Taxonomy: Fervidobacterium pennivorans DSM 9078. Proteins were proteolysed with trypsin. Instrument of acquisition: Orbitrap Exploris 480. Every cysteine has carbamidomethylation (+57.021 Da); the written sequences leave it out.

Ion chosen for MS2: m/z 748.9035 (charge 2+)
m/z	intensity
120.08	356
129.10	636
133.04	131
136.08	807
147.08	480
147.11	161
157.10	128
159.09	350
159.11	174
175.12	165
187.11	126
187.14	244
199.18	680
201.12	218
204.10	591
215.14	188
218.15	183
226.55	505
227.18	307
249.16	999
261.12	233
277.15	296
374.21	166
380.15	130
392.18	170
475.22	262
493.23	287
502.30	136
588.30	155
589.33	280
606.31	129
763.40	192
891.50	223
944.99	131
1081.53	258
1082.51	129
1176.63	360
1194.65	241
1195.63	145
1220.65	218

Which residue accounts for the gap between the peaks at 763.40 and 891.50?
Observed 128.10, residue mass 128.09, matched to lysine (K).

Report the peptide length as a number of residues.
14 amino acid residues.

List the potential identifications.
1) LYDTIKPYLSVGGA (prob. 99%)

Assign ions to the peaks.
129.10: int. VG-CO
136.08: Y immonium
147.08: y2
157.10: int. VG
159.11: int. SV-CO
187.11: int. SV
187.14: int. TI-CO
201.12: int. LS
204.10: y3
215.14: int. TI
249.16: a2
261.12: int. PY
277.15: b2
374.21: int. PYL
392.18: b3
475.22: b4-H2O
493.23: b4
502.30: int. IKPY
588.30: b5-H2O
606.31: b5
763.40: y8
891.50: y9
1176.63: b10-H2O
1194.65: b10
1220.65: y12

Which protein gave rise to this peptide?
PpiC domain-containing protein (Ferpe_1476, H9UDF2), residues 449 to 462.

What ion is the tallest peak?
m/z: 249.16 | Ion: a2 | Description: the first 2 residues (LY), charge 1+, minus CO

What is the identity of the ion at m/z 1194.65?
What appears at m/z 1194.65 is b10, namely the first 10 residues (LYDTIKPYLS), charge 1+.

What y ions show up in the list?
y2, y3, y8, y9 and y12.